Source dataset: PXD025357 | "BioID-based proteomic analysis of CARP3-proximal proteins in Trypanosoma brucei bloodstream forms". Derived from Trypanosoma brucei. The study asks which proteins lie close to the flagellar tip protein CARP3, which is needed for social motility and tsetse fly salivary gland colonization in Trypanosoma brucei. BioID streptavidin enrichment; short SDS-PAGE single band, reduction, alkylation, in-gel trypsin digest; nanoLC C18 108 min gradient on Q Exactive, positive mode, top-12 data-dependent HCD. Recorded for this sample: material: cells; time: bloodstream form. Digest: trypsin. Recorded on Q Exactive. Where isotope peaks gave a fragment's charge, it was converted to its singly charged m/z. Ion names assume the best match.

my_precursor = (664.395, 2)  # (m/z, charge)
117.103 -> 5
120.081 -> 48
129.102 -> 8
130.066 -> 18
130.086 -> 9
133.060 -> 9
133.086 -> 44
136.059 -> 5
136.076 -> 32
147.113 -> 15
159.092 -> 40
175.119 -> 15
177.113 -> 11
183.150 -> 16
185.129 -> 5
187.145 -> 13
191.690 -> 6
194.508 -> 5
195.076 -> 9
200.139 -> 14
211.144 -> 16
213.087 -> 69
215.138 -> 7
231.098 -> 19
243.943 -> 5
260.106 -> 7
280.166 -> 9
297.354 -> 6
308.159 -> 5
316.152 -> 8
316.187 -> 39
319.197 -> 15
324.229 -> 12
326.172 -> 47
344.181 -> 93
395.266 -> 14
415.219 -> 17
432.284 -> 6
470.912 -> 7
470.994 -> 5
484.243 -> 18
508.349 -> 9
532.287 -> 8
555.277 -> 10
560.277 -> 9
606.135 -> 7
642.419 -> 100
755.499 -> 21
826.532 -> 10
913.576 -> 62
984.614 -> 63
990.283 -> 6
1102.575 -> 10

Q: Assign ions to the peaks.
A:
147.11: y1
319.20: y3
432.28: y4
642.42: y6
755.50: y7
826.53: y8
913.58: y9
984.61: y10
231.10: b2
344.18: b3
415.22: b4
129.10: y1-H2O
130.09: y1-NH3
213.09: b2-H2O
326.17: b3-H2O
484.24: b5-H2O
555.28: b6-H2O
316.19: a3
183.15: int(LP-CO)
185.13: int(LA)
187.15: int(TL-CO)
211.14: int(LP)
215.14: int(TL)
324.23: int(LPL)
395.27: int(ALPL)

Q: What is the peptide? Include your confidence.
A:
* (ac)-STLASALPLLATK, probability 0.99

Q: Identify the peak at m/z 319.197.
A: That's y3 at m/z 319.197, in other words the last 3 residues (ATK), charge 1+.